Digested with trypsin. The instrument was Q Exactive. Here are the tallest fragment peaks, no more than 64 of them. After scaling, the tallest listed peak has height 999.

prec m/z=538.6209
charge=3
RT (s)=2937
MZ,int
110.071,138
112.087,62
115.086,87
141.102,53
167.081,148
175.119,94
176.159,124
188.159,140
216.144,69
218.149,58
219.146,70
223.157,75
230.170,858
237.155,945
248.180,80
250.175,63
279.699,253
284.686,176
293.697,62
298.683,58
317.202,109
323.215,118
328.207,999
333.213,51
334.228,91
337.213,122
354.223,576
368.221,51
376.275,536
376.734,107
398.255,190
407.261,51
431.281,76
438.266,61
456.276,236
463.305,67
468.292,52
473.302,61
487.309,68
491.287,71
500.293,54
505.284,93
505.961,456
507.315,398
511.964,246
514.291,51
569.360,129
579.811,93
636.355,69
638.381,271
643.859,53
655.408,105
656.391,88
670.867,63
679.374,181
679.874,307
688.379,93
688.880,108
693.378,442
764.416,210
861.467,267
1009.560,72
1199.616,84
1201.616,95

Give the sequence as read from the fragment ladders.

The precursor, m/z 538.6209 with charge state 3+, has neutral mass 1612.841 Da.

y ions: C-terminus first, starting mass water plus a proton (19.018):
y1 376.275: +357.257 = K(+229.16)
y2 507.315: +131.040 = M
y3 636.355: +129.040 = E
y4 693.378: +57.023 = G
y5 764.416: +71.038 = A
y6 861.467: +97.051 = P
Delta mass, final y ion to intact peptide (MH+): 752.38 = an unassigned stretch

b fragments, read from the N-terminus, starting with one proton (1.007):
b1 317.202: +316.195 = S with the terminal +229.16
b2 473.302: +156.100 = R

Between the cleavages of b 473.302 and y 861.467, by the precursor mass: 280.09 = an unassigned stretch

What the steps support is [TMT6plex]-SR[280.09 Da]PAGEMK[TMT6plex]; they leave the rest open.

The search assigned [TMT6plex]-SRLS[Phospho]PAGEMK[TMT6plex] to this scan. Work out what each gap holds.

LS[Phospho] accounts for the 280.09 gap (calc. 280.082).
The peptide's calculated mass is 1612.841 Da.

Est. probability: 0.99
Peak labels: 112.09 -> immonium R-NH3; 230.17 -> tag ion; 237.16 -> b2 2+; 293.70 -> b3 2+; 317.20 -> b1; 328.21 -> b4-H3PO4 2+; 376.28 -> y1; 376.73 -> b5-H3PO4 2+; 456.28 -> b2-NH3; 473.30 -> b2; 505.28 -> b8-H3PO4 2+; 505.96 -> p-H3PO4 3+; 507.32 -> y2; 569.36 -> b3-NH3; 636.36 -> y3; 655.41 -> b4-H3PO4; 693.38 -> y4; 764.42 -> y5; 861.47 -> y6; 1009.56 -> b8-H3PO4